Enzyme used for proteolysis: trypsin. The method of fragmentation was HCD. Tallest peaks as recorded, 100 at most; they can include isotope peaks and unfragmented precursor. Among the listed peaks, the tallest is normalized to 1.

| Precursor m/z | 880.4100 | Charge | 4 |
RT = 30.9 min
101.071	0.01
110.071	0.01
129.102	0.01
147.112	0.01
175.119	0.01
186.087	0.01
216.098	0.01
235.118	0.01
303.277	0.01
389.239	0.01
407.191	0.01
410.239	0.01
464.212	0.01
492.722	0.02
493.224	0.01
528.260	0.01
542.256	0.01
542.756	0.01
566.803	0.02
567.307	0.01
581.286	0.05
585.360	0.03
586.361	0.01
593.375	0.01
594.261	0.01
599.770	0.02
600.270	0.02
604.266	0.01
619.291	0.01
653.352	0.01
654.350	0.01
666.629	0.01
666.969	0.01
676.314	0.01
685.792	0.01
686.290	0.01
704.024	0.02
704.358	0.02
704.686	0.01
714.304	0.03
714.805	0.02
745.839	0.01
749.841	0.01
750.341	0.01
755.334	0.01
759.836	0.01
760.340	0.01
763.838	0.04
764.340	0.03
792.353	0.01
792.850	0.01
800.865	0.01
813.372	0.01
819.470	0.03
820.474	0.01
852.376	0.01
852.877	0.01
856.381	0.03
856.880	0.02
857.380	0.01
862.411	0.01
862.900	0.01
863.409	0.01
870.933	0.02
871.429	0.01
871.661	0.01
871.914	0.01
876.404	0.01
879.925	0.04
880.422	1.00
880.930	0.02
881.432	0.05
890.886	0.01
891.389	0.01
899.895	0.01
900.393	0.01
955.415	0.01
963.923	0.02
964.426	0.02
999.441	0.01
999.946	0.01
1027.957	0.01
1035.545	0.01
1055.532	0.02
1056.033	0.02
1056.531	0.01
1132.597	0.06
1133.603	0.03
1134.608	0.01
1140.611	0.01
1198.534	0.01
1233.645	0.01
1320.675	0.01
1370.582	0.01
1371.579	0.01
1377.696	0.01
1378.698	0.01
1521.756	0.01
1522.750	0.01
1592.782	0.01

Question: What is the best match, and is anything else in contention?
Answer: NRGSGFGHNGVDGN[Deamidated]GVGQSQAGSGSTPSEPHPVLEK, probability 99%

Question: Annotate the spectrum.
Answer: 1132.597 [y10] | 763.838 [b16^2+] | 714.304 [b15^2+] | 585.360 [y5] | 1133.603 [y10 M+1] | 819.470 [y7] | 856.381 [b18^2+] | 764.340 [b16^2+ M+1] | 566.803 [y10^2+] | 856.880 [b18^2+ M+1] | 599.770 [b12^2+] | 714.805 [b15^2+ M+1] | 492.722 [b10^2+] | 963.923 [b20^2+] | 600.270 [b12^2+ M+1] | 964.426 [b20^2+ M+1] | 792.353 [b17^2+] | 899.895 [b19^2+] | 110.071 [imm H] | 685.792 [b14^2+] | 542.256 [b11^2+] | 890.886 [b19-H2O^2+] | 1370.582 [b14] | 792.850 [b17^2+ M+1] | 813.372 [b8] | 999.441 [b21^2+] | 464.212 [b9^2+] | 186.087 [int(GQ)] | 676.314 [b7] | 999.946 [b21^2+ M+1] | 1198.534 [b12] | 891.389 [b19-H2O^2+ M+1] | 1233.645 [y11] | 686.290 [b14^2+ M+1] | 567.307 [y10^2+ M+1] | 147.112 [y1] | 820.474 [y7 M+1] | 586.361 [y5 M+1] | 666.629 [b21^3+] | 101.071 [imm Q] | 1134.608 [y10 M+2] | 900.393 [b19^2+ M+1] | 955.415 [b20-NH3^2+] | 1377.696 [y13] | 1521.756 [y15] | 666.969 [b21^3+ M+1] | 407.191 [b8^2+] | 129.102 [y1-H2O] | 493.224 [b10^2+ M+1] | 1592.782 [y16] | 1378.698 [y13 M+1] | 1371.579 [b14 M+1] | 1522.750 [y15 M+1] | 216.098 [int(QS)] | 410.239 [y7^2+] | 235.118 [int(PH)] | 1035.545 [y9] | 542.756 [b11^2+ M+1] | 1027.957 [b22^2+] | 857.380 [b18^2+ M+2] | 1320.675 [y12] | 389.239 [y3] | 619.291 [b6]